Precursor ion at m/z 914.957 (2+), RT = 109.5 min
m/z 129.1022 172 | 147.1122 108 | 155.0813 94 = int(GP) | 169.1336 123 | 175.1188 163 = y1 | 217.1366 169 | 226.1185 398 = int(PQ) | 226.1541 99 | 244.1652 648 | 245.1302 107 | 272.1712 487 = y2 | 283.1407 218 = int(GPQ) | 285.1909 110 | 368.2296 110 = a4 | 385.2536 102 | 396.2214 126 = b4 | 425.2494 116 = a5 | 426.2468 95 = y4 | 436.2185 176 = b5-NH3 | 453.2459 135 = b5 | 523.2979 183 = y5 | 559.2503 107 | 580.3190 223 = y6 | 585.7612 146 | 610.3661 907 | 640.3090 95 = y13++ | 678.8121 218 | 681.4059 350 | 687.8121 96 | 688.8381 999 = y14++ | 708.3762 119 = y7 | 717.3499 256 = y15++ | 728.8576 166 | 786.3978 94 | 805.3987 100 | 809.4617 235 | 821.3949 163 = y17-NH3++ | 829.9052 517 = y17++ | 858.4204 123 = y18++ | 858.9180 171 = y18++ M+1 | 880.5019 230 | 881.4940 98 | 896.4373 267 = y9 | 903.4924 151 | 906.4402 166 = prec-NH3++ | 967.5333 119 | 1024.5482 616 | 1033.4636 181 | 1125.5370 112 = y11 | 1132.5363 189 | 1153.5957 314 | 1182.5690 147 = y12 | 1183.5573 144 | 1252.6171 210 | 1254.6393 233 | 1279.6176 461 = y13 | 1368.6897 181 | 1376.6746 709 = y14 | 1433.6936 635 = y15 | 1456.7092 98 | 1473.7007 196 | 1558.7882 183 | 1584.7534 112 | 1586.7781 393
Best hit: LGPQGPPGTQGMQGPPGPR
Confidence: 0.99
Intensity explained: 49%
Cleavages seen: 14 of 18
Source protein: pre-mRNA 3' end processing protein WDR33 (WDR33, Q9C0J8)
Residues: 729-747
Organism: Homo sapiens
Neutral mass: 1827.899 Da
Order not fixed by the main ion series: P3-Q4, T9-Q10, G11-M12, P16-G17

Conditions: The origin of the sample is Homo sapiens. Recorded for this sample: strain: LoVo. The fragments were produced by HCD.